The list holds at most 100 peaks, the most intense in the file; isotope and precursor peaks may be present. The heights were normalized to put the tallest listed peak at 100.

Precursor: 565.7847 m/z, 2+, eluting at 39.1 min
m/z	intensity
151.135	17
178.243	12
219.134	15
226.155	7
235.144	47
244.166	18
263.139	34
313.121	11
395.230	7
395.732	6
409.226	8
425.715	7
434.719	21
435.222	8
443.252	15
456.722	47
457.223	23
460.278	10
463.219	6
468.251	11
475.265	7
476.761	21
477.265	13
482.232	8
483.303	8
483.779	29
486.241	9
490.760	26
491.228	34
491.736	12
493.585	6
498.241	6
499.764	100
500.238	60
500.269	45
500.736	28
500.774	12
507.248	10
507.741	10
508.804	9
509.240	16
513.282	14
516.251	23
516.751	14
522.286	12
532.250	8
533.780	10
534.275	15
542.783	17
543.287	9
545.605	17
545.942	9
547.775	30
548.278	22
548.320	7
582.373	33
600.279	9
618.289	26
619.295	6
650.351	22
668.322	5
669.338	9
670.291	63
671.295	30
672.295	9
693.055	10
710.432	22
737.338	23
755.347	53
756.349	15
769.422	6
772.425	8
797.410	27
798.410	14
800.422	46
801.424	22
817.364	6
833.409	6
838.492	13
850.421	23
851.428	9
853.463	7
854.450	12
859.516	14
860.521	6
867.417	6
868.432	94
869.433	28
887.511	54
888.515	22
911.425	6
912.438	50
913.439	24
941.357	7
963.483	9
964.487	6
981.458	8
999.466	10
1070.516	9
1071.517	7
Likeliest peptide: VYIHHFDSI
Conf.: 0.99
Mods: none
Formula: C54H75N13O14
Calculated monoisotopic mass: 1129.5556 Da
Precursor error: -0.7 ppm
Backbone bonds with an ion: 7 of 8
Source protein: MOB kinase activator 3C (MOB3C, Q70IA8)
Protein positions: 165-173
Species: Homo sapiens
Assigned peaks: 219.134 y(2); 235.144 a(2); 263.139 b(2); 425.715 y(7)-H2O++; 434.719 y(7)++; 435.222 y(7)++ isotope; 456.722 b(7)++; 457.223 b(7)++ isotope; 463.219 y(4)-H2O; 491.228 b(8)-H2O++; 500.238 b(8)++; 500.736 b(8)++ isotope; 507.248 y(8)-H2O++; 513.282 b(4); 516.251 y(8)++; 516.751 y(8)++ isotope; 600.279 y(5)-H2O; 618.289 y(5); 619.295 y(5) isotope; 737.338 y(6)-H2O; 755.347 y(6); 756.349 y(6) isotope; 797.410 b(6); 798.410 b(6) isotope; 850.421 y(7)-H2O; 851.428 y(7)-H2O isotope; 868.432 y(7); 869.433 y(7) isotope; 912.438 b(7); 913.439 b(7) isotope; 981.458 b(8)-H2O; 999.466 b(8)
Likely co-fragmented peptide: VRNIVQQQF [z=2] - 483.303 b(4); 582.373 b(5); 710.432 b(6); 838.492 b(7)

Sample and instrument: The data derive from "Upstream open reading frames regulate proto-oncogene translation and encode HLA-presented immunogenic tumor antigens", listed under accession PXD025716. The sample was sourced from Homo sapiens. The analysis was done without digesting the sample with a protease. Spectra were acquired by CID fragmentation.